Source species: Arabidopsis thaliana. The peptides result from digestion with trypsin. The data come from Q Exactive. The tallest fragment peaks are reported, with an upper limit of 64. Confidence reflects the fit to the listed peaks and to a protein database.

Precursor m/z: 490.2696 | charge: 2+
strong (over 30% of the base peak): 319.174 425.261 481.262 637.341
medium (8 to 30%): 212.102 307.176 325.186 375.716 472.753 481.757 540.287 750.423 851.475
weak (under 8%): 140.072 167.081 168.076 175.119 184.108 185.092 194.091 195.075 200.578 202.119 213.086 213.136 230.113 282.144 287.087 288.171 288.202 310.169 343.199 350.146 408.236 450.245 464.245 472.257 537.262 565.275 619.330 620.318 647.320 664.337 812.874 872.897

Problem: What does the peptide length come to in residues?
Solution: 8 residues long.

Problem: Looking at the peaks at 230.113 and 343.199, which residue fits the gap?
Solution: Observed difference: 113.086. Matching residue: leucine or isoleucine (L/I). Residue mass: 113.084.

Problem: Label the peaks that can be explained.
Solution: y1 = 175.119, y2 = 288.202, y3 = 425.261, y4 = 540.287, y5 = 637.341, y5²⁺ = 319.174, y6 = 750.423, y6²⁺ = 375.716, y7 = 851.475, b2 = 230.113, b3 = 343.199, y3-NH3 = 408.236, y5-H2O = 619.330, y5-NH3 = 620.318, y5-H2O²⁺ = 310.169, b2-H2O = 212.102, b2-NH3 = 213.086, b3-H2O = 325.186, b5-H2O = 537.262, a2 = 202.119, precursor-H2O²⁺ = 481.262, precursor-NH3²⁺ = 481.757, int. PDH = 350.146

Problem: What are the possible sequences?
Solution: {"QTLPDHLR": "99%"}

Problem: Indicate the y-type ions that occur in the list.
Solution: y1, y2, y3, y4, y5, y6 and y7.

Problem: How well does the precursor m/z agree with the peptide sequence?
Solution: Expected m/z 490.2696; deviation 0.0 ppm.

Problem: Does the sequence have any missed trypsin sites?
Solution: No missed cleavages.

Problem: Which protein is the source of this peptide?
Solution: Uncharacterized protein (AN1_LOCUS16820, A0A654FKK8), residues 36 to 43 (shared; other genes: 3).